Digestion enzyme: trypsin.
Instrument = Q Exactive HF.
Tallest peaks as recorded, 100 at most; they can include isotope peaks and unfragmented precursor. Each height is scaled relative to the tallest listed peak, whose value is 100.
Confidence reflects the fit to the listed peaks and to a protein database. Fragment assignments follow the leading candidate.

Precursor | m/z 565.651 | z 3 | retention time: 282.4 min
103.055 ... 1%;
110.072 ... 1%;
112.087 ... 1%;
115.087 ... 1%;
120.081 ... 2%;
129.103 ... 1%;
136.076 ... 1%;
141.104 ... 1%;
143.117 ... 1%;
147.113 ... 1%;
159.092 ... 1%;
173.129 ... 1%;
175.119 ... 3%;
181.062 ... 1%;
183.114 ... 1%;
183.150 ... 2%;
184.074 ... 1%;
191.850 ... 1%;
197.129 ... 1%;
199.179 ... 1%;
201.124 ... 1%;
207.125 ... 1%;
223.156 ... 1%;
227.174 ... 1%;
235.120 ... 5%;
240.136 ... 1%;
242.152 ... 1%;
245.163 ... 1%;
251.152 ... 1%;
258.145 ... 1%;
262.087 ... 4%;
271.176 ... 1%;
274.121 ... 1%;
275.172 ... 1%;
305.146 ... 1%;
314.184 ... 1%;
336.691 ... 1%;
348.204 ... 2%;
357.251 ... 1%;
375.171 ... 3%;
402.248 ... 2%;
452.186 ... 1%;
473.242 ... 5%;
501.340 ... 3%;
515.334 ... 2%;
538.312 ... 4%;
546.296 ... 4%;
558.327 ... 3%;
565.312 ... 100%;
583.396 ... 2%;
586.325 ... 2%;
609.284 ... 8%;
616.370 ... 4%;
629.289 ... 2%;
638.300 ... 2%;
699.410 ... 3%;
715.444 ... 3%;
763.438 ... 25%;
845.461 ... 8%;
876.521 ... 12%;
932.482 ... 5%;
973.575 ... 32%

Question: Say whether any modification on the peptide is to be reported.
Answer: Modified: yes (oxidation on M2).

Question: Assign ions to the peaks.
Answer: 110.072 H immonium, 120.081 F immonium, 129.103 y(1)-H2O, 147.113 y(1), 199.179 int(LL-CO), 207.125 int(PH-CO), 223.156 int(HI-CO), 227.174 int(LL), 235.120 int(PH), 242.152 int(LQ), 251.152 int(HI), 258.145 y(2)-NH3, 262.087 b(2), 275.172 y(2), 305.146 b(5)^2, 348.204 int(IPH), 375.171 b(3), 473.242 int(PIFD), 501.340 y(4), 586.325 int(PIFDL), 609.284 b(5), 616.370 y(5), 699.410 int(PIFDLL), 763.438 y(6), 876.521 y(7), 973.575 y(8)

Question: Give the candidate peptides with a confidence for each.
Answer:
1. NM[Oxidation]IPHIPIFDLLQK (prob. 99%)

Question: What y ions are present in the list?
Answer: y1, y2, y4, y5, y6, y7 and y8.

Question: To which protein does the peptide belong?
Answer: Putative ubiquitin specific protease 39 isoform 2 (BN1205_013510, B6KQU2, Toxoplasma gondii), residues 359 to 372.

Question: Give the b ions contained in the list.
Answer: b2, b3 and b5.